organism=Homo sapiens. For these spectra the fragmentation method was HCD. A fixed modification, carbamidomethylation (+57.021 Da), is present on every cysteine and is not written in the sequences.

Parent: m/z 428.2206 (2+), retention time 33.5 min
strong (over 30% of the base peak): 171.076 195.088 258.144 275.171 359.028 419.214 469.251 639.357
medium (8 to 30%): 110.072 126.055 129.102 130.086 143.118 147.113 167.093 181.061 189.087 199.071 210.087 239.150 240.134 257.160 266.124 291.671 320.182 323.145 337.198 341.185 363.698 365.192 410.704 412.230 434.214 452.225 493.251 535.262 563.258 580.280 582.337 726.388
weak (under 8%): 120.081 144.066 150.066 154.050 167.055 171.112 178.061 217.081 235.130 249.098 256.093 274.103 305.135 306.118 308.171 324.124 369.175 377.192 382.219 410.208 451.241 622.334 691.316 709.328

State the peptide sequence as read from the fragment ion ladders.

Given a precursor m/z of 428.2206 and a charge of 2+, the neutral mass equals 854.427 Da.

y ions in order from the C-terminus, measured from water plus a proton (19.018):
y1 147.113: +128.095 = K
y2 275.171: +128.058 = Q
y3 412.230: +137.059 = H
y4 469.251: +57.021 = G
y5 582.337: +113.086 = L/I
y6 639.357: +57.020 = G
y7 726.388: +87.031 = S
Between the last y ion and the whole peptide (MH+): 129.05 = E

Stepping through the b ions from the N-terminus, beginning from a proton (1.007):
b2 217.081: +216.074 = possibly D + T, or E + S
b3 274.103: +57.022 = G
b 709.328: +435.225 = a gap of unknown composition
Last b ion to whole peptide (MH+, less water): 128.10 = K

ESGLGHQK, calculated mass 854.425 Da, is the peptide that was matched. Telling L from I takes more than these masses.

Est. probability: 99%
Peak assignments: imm. H = 110.072 | y1-18 = 129.102 | y1-17 = 130.086 | internal-GL-28 = 143.118 | y1 = 147.113 | internal-GH-28 = 167.093 | internal-GL = 171.112 | a2 = 189.087 | internal-GH = 195.088 | b2-18 = 199.071 | b2 = 217.081 | y4^2 = 235.130 | b3-18 = 256.093 | y2-18 = 257.160 | y2-17 = 258.144 | internal-HQ = 266.124 | b3 = 274.103 | y2 = 275.171 | y5^2 = 291.671 | internal-LGH = 308.171 | y6^2 = 320.182 | internal-GHQ = 323.145 | y7^2 = 363.698 | internal-GLGH = 365.192 | b4-18 = 369.175 | y3 = 412.230 | p-18^2 = 419.214 | y4-18 = 451.241 | y4-17 = 452.225 | y4 = 469.251 | b6-18 = 563.258 | y5 = 582.337 | y6-17 = 622.334 | y6 = 639.357 | b7-18 = 691.316 | b7 = 709.328 | y7 = 726.388